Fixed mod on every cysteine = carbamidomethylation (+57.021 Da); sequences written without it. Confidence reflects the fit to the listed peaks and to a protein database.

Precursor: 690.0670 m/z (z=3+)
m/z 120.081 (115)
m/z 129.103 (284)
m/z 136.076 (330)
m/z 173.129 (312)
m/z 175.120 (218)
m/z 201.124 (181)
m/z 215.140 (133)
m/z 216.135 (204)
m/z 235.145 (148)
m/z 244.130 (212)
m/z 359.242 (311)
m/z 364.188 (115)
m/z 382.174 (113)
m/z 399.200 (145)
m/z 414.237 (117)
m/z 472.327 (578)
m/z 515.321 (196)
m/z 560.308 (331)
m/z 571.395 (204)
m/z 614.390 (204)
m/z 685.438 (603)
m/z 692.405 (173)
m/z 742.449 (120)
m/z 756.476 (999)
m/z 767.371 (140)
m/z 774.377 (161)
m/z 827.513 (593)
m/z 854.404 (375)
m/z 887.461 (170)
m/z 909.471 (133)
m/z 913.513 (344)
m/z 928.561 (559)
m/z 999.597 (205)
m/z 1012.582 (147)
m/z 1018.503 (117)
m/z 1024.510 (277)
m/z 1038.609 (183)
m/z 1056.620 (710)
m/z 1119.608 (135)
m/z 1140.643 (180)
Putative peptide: SKVTVVGAGNVGATAANVIALR (confidence 0.99)
Mods: none; Error: -0.4 ppm; Cleavages seen: 15 of 21; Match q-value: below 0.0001; Precursor neutral mass: 2067.179 Da; Stretches of unproven order: S1-K2, V3-V5, G7-A8, G9-N10, A20-L21
Fragment matches: 175.120: y1, 359.242: y3, 472.327: y4, 571.395: y5, 685.438: y6, 756.476: y7, 827.513: y8, 928.561: y9, 999.597: y10, 1056.620: y11, 216.135: b2, 515.321: b5, 614.390: b6, 742.449: b8, 913.513: b10, 1012.582: b11, 1140.643: b13, 1038.609: y11-H2O, 173.129: int(VT-CO), 201.124: int(VT), 244.130: int(ATA)

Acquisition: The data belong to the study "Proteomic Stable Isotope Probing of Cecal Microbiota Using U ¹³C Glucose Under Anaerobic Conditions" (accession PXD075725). The sample: organism: mouse cecal microbiota; treatment: 100% U-13C glucose labelling; medium: deoxygenated M9 medium with 0.3 g/L sodium thioglycolate; setting: anaerobic incubation. Enzyme used for proteolysis: trypsin. Setup: Orbitrap Fusion Lumos, HCD.